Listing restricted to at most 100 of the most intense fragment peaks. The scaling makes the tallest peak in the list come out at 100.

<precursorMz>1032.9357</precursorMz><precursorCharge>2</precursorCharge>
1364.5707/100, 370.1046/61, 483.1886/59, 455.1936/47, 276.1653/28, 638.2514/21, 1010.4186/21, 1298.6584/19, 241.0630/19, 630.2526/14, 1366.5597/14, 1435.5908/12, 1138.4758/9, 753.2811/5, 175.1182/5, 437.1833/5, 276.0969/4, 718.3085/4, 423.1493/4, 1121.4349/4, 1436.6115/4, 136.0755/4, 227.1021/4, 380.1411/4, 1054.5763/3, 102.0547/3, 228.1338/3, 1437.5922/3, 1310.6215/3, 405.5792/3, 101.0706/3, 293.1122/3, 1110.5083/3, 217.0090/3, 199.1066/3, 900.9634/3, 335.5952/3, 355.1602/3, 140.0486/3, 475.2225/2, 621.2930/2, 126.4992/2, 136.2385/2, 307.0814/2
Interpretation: C(pyrocam)PELFAPEQGSLDC(cam)SDTR
Match confidence: 75%
Neutral mass: 2063.857 Da
Ion assignments: imm. Q at 101.0706; imm. E at 102.0547; y1 at 175.1182; internal PE-CO at 199.1066; internal PE at 227.1021; b2 at 241.0630; y2 at 276.1653; internal PEQ at 355.1602; b3 at 370.1046; a4 at 455.1936; b4 at 483.1886; b5 at 630.2526; y5 at 638.2514; y13^2+ at 718.3085; y6 at 753.2811; y9 at 1010.4186; y10 at 1138.4758; y12 at 1364.5707; y13 at 1435.5908

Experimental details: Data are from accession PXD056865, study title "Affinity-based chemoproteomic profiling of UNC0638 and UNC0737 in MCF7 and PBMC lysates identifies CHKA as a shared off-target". Organism of origin: Homo sapiens. Protease for the digest: trypsin. The instrument used was Q Exactive. Multiply charged fragments may be listed at their singly charged m/z, since the data were charge-deconvoluted.